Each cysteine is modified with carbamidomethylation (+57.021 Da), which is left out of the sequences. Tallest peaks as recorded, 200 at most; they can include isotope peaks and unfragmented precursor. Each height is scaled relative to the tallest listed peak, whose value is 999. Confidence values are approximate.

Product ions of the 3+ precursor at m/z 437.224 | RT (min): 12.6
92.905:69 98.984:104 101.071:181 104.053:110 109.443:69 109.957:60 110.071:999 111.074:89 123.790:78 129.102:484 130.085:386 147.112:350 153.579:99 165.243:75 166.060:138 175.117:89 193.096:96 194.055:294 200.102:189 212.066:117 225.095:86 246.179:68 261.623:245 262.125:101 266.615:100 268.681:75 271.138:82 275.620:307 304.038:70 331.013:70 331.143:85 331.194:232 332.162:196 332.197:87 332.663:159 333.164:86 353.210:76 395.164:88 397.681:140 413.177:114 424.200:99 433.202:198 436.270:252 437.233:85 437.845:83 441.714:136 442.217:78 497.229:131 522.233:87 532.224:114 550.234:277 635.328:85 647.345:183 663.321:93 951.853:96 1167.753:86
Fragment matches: {"101.071": "imm Q", "104.053": "imm M", "110.071": "imm H", "111.074": "imm H isotope", "129.102": "y1-H2O", "130.085": "y1-NH3", "147.112": "y1", "200.102": "internal AQ", "225.095": "b2", "246.179": "y2", "266.615": "b5-H2O++", "271.138": "internal AQA", "275.620": "b5++", "331.143": "internal MAQ", "332.162": "b6++", "332.663": "b6++ isotope", "333.164": "b6++ 2nd isotope", "395.164": "b4-H2O", "397.681": "b7++", "413.177": "b4", "424.200": "b8-H2O++", "433.202": "b8++", "497.229": "b9++", "532.224": "b5-H2O", "550.234": "b5", "647.345": "y6", "663.321": "b6"}
Top hit: HSSTHIMAQAVK
Estimated probability: 0.99
Elemental formula: C55H92N18O17S
Monoisotopic mass: 1308.6609 Da
Cleavages seen: 9 of 11
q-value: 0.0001
Residues the ladder does not order: H1-S2, S3-T4

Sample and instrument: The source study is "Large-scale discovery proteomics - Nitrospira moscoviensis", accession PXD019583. Biological source: Nitrospira moscoviensis. Soluble proteins: bead/sonication lysis, TCA precipitation, urea, DTT/IAM, trypsin, high pH RP fractionation (8 fractions). Membranes: French press, ultracentrifugation, DDM solubilisation, LysC/trypsin/chymotrypsin digests, Oasis HLB. Nano-LC DDA on Q Exactive Plus, duplicate injections. The protease used was trypsin.